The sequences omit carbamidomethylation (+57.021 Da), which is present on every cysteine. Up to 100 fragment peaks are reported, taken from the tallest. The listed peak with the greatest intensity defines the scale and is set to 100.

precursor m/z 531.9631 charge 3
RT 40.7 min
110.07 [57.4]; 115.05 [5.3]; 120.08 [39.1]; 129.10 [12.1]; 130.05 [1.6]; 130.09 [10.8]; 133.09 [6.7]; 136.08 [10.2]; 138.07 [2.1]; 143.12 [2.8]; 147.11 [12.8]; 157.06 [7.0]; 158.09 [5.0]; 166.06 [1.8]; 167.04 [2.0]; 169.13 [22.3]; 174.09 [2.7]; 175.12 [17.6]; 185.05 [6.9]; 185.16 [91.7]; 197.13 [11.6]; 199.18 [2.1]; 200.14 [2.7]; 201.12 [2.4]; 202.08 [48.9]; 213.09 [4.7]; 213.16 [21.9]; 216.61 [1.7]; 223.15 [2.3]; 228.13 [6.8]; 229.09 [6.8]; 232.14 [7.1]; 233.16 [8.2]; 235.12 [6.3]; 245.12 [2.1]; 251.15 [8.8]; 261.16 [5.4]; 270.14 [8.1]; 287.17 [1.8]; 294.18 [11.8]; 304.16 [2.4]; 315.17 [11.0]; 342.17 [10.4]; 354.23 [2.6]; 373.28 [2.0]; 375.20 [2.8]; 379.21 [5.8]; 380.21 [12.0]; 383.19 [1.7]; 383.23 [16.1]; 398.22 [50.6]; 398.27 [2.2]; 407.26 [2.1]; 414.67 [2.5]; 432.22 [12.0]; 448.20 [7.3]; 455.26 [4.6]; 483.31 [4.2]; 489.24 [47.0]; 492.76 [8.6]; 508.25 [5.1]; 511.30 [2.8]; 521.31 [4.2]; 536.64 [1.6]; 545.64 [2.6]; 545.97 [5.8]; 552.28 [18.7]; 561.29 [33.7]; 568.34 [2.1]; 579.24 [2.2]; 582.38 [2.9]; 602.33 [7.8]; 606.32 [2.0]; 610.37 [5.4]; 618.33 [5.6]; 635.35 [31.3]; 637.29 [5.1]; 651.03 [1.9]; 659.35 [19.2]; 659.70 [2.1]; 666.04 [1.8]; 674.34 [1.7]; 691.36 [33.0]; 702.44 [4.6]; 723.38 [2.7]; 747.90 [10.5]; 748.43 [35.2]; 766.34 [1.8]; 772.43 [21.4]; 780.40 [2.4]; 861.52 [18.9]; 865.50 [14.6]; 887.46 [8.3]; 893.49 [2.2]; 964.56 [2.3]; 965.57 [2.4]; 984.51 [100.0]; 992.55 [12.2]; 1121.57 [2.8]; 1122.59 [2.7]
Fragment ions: 175.12 y1; 304.16 y2; 375.20 y3; 432.22 y4; 216.61 y4²⁺; 489.24 y5; 245.12 y5²⁺; 602.33 y6; 659.35 y7; 772.43 y8; 887.46 y9; 984.51 y10; 492.76 y10²⁺; 1121.57 y11; 561.29 y11²⁺; 691.36 y13²⁺; 747.90 y14²⁺; 213.16 b2; 610.37 b5; 992.55 b9; 158.09 y1-NH3; 552.28 y11-H2O²⁺; 185.16 a2; 582.38 a5; 964.56 a9; 115.05 int GG; 213.09 int PD; 223.15 int LH-CO; 228.13 int GIG; 233.16 int LF-CO; 235.12 int HP; 251.15 int LH; 261.16 int LF; 398.22 int FLH; 511.30 int LFLH; 110.07 imm H; 120.08 imm F; 965.57 a9 M+1
Best match: VLFLHPDLGIGGAER
Reliability: 99%
Modified residues: none; Precursor error: -0.0 ppm; Matched intensity: 61%; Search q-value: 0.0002; Precursor neutral mass: 1592.867 Da
Probably co-isolated: FYHMVFEEEFGR [z=3] - 232.14 y2; 379.21 y3; 448.20 b3; 508.25 y4; 579.24 b4; 637.29 y5

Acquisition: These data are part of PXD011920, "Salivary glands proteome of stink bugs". Sample conditions: material: salivary glands (mature females); extract: soluble protein, trypsin digest. Proteins were proteolysed with trypsin. The mass spectrometer was Q Exactive Plus.